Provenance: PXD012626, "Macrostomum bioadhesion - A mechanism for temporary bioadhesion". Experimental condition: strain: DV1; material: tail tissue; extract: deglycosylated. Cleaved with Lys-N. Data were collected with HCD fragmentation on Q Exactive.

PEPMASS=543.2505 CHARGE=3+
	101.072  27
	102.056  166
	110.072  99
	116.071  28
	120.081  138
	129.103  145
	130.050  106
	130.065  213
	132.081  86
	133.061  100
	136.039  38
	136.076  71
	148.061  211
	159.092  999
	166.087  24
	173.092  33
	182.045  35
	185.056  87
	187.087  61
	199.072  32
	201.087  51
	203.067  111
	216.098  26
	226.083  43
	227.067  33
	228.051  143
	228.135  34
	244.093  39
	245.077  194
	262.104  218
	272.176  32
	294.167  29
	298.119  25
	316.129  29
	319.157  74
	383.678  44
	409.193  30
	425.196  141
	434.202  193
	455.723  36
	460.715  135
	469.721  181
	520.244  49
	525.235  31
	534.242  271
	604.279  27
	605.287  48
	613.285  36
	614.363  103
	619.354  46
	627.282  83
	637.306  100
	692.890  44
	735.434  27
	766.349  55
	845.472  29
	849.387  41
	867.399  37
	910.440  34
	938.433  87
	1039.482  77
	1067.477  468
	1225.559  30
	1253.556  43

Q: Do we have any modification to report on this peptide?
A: Nope.

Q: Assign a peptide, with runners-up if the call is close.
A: HRDLDETAEWINE (secure)

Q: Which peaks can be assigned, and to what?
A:
159.092,imm W
1067.477,b9
534.242,b9^2
262.104,y2
148.061,y1
245.077,y2-17
434.202,b7^2
469.721,b8^2
102.056,imm E
425.196,b7-18^2
460.715,b8-18^2
130.050,y1-18
637.306,b5
110.072,imm H
938.433,b8
627.282,b10^2
1039.482,a9
319.157,b5^2
766.349,b6
201.087,internal-AE
383.678,b6^2
1253.556,b10
849.387,b7-18
244.093,y2-18
867.399,b7
910.440,a8
228.135,internal-IN
173.092,internal-TA
525.235,b9-18^2
1225.559,a10
409.193,b3
316.129,internal-EW
294.167,b2
298.119,internal-EW-18